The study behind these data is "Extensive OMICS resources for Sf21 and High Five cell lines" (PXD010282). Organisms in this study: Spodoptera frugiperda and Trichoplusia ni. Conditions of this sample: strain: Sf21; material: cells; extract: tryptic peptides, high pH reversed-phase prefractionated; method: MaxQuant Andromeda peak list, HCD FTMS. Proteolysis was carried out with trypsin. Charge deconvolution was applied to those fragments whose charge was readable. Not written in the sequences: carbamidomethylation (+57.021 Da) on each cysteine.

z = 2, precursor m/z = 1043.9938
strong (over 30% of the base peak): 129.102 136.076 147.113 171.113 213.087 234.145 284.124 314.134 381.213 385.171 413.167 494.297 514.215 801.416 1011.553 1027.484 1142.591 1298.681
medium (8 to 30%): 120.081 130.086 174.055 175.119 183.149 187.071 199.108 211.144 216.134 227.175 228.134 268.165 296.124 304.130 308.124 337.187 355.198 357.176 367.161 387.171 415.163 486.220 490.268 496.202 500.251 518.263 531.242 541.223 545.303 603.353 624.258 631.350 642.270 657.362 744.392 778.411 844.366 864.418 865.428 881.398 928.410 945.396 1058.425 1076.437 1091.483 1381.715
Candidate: TPDAEQM(+15.99)GVMPLGSYIFSK - 99%
Modifications: oxidation on M7 | Chemical formula: C92H143N21O30S2 | Error: -1.0 ppm | Share of listed intensity explained: 80% | Backbone bonds with an ion: 15 of 18 | Taxon: Spodoptera frugiperda | Neutral mass: 2085.973 Da | Residues whose order the peaks leave open: T1-P2, G8-V9, P11-L12
Fragment matches:
ion	m/z
imm F	120.081
y1-H2O	129.102
y1-NH3	130.086
imm Y	136.076
y1	147.113
a2	171.113
int(PL-CO)	183.149
int(DA)	187.071
b2	199.108
int(PL)	211.144
int(PD)	213.087
y2-H2O	216.134
y2	234.145
int(PLG)	268.165
int(PDA)	284.124
b3-H2O	296.124
int(M(+15.99)GV)	304.130
int(GSY)	308.124
b3	314.134
int(PLGS)	355.198
a4	357.176
b4-H2O	367.161
y3	381.213
b4	385.171
int(PDAE)	413.167
a5	486.220
y4	494.297
b5-H2O	496.202
b5	514.215
int(PLGSY)	518.263
int(PDAEQ)	541.223
b6-H2O	624.258
b6	642.270
y5	657.362
y6	744.392
y7	801.416
b9-CH4SO	881.398
b9	945.396
y9	1011.553
b10-H2O	1058.425
b10	1076.437
y10	1142.591
y12	1298.681
y13-CH4SO	1381.715